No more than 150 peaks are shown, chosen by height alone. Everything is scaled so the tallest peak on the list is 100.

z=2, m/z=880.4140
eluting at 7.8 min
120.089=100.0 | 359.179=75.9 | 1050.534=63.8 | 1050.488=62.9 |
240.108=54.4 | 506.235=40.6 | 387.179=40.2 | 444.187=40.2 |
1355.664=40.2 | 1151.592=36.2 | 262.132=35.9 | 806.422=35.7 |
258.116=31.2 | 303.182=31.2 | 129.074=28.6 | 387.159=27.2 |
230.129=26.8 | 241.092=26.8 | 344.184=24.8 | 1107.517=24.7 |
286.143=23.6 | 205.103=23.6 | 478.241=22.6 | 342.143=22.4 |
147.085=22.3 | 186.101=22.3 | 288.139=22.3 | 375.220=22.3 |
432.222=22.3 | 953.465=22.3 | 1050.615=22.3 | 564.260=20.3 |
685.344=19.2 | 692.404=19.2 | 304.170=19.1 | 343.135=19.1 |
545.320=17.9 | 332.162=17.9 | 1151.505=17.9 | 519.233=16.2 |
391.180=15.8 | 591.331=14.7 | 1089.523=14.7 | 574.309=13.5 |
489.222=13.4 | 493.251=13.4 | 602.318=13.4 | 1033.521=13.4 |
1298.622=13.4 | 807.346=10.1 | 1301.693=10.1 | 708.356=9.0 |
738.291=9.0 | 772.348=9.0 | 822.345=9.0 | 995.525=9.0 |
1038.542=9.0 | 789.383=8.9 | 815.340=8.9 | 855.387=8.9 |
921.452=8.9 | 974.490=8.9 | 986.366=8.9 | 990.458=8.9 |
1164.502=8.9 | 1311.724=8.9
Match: EQFGFTPFNFIEGAR 0.99
Monoisotopic mass: 1758.8366 Da
Matched intensity: 41%
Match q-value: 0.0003
Species: Helicobacter pylori
Neutral mass: 1758.813 Da
Fragment ions:
303.182,y3
432.222,y4
545.320,y5
806.422,y7
953.465,y8
1050.534,y9
1151.592,y10
1298.622,y11
1355.664,y12
258.116,b2
807.346,b7
286.143,y3-NH3
1033.521,y9-NH3
240.108,b2-H2O
241.092,b2-NH3
387.159,b3-H2O
444.187,b4-H2O
789.383,b7-H2O
1050.488,b9-H2O
493.251,int FTPF
506.235,int PFNF

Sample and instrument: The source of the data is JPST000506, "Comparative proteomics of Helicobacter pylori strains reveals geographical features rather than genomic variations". Experimental condition: organism: Helicobacter pylori. The enzyme used for digestion was trypsin.